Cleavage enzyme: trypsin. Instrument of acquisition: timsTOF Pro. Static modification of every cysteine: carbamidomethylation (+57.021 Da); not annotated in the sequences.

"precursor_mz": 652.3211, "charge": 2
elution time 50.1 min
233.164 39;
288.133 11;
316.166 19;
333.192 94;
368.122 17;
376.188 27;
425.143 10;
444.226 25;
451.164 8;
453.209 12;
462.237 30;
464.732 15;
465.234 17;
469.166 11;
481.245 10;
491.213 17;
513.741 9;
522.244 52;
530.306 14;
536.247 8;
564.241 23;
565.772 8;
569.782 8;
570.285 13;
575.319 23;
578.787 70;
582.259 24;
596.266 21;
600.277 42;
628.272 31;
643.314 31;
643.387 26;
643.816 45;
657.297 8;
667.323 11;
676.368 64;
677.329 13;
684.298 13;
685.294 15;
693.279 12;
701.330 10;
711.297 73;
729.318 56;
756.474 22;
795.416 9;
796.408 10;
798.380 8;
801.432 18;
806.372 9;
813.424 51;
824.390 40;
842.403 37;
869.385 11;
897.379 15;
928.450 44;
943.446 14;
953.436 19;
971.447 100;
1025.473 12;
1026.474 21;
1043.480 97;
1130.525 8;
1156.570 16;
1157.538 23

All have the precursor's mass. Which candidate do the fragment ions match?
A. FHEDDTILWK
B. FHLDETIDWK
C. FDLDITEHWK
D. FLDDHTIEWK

Chosen: D (FLDDHTIEWK). Looking at matched b and y ions, we get 5 for A, 5 for B, 10 for C and 18 for D.

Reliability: 0.99
Peak annotations:
971.447 b8
1043.480 y8
333.192 y2
578.787 y9++
676.368 y5
729.318 b6
522.244 y8++
813.424 y6
643.816 parent-NH3++
928.450 y7
600.277 a5
824.390 b7-H2O
233.164 a2
842.403 b7
643.314 parent-H2O++
628.272 b5
462.237 y3
376.188 b3
444.226 y3-H2O
1157.538 b9
575.319 y4
953.436 b8-H2O
316.166 y2-NH3
368.122 int(DDH)
465.234 y7++ isotope
491.213 b4
1156.570 y9
464.732 y7++
943.446 a8
1025.473 y8-H2O
469.166 int(DDHT)
796.408 y6-NH3
701.330 a6
795.416 y6-H2O
569.782 y9-H2O++